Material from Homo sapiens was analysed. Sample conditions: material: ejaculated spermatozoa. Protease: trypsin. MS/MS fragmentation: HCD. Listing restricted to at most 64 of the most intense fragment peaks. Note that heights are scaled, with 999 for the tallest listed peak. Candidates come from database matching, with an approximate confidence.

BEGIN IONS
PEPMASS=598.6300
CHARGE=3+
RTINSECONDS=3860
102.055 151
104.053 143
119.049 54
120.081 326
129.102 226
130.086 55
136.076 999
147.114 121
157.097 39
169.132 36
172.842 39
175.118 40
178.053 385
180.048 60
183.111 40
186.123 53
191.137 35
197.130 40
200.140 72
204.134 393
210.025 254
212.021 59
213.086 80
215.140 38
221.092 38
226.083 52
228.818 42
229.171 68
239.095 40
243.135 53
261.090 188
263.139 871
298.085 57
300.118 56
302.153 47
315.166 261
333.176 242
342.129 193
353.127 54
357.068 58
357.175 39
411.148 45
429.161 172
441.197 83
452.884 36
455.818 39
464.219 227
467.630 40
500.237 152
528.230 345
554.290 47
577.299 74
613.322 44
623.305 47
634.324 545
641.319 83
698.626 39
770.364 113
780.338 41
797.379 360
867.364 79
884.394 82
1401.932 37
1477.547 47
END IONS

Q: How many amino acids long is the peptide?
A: 16 amino acid residues.

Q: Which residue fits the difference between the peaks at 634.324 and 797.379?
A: The observed gap, 163.055, agrees with the residue mass of tyrosine (Y), 163.063.

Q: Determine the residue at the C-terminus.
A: K, lysine.

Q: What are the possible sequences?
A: SPDEVLENIYGLMEGK
Posterior probability: 90%

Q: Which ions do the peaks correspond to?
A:
102.055	imm(E)
104.053	imm(M)
129.102	y1-H2O
130.086	y1-NH3
136.076	imm(Y)
147.114	y1
157.097	a2
186.123	y2-H2O
204.134	y2
213.086	int(PD)
215.140	int(LE-CO)
221.092	int(YG)
243.135	int(LE)
261.090	int(ME)
300.118	b3
302.153	int(GLM)
315.166	y3-H2O
333.176	y3
342.129	int(PDE)
357.175	int(LEN)
411.148	b4-H2O
429.161	b4
441.197	int(PDEV)
464.219	y4
500.237	a5
528.230	b5
577.299	y5
613.322	a6
623.305	b6-H2O
634.324	y6
641.319	b6
770.364	b7
797.379	y7
867.364	b8-NH3
884.394	b8